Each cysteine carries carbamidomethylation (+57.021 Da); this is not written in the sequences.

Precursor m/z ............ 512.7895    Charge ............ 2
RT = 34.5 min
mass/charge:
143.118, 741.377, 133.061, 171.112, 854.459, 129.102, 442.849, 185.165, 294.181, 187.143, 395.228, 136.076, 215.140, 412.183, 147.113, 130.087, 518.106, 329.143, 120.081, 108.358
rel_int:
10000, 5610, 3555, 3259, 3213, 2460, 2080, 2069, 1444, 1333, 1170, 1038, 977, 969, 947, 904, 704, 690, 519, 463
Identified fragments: 143.118 is a2 | 741.377 is y7 | 171.112 is b2 | 854.459 is y8 | 129.102 is y1-H2O | 294.181 is y2 | 187.143 is int IT-CO | 395.228 is y3 | 215.140 is int IT | 147.113 is y1 | 130.087 is y1-NH3 | 120.081 is immonium F
Matches:
  AVITGSTTFK, 0.99
Cleavages seen: 5 of 9
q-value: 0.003
From protein: Cadherin-like beta-sandwich-like domain-containing protein (HMPREF9195_01544, A0AA87TEJ3)
Location: 720-729
Stretches of unproven order: A1-V2, T4-T7

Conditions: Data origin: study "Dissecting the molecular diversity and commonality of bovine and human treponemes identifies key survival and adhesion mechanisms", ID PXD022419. Sample conditions: material: cell pellet. Proteolytic enzyme: trypsin. Acquired on Q Exactive.